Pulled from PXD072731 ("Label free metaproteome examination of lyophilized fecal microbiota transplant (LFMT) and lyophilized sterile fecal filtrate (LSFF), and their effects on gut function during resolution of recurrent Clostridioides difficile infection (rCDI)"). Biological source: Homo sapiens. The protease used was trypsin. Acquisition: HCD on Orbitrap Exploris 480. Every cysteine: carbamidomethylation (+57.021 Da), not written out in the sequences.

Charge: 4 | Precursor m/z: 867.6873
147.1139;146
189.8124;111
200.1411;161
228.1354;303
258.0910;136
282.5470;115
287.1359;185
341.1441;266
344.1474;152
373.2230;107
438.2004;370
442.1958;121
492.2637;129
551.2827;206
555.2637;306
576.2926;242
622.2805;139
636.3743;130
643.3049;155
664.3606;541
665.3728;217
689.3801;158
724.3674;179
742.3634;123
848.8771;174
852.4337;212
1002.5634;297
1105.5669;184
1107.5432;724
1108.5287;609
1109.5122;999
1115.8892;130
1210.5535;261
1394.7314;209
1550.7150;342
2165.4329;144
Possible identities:
- SAQLGDAVQLASLPPAGDILPNETPCYITGWGR (fairly high)
Explained intensity: 61%; Backbone bonds with an ion: 10 of 32; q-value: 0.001; Protein: Chymotrypsin-like elastase family member 3B (CELA3B, P08861); Protein positions: 132-164; Protein's organism: Homo sapiens
Matched peaks: 200.14 = int(VQ-CO) | 228.14 = int(VQ) | 258.09 = int(PC) | 287.14 = b3 | 341.14 = int(PNE) | 438.20 = int(PPAGD) | 442.20 = int(PNET) | 551.28 = int(PPAGDI) | 555.26 = y9 2+ | 576.29 = y5 | 643.30 = b7 | 689.38 = y6 | 724.37 = b8-H2O | 742.36 = b8 | 852.43 = y7 | 1107.54 = y20 2+ | 1109.51 = y9 | 1210.55 = y10 | 1550.72 = y13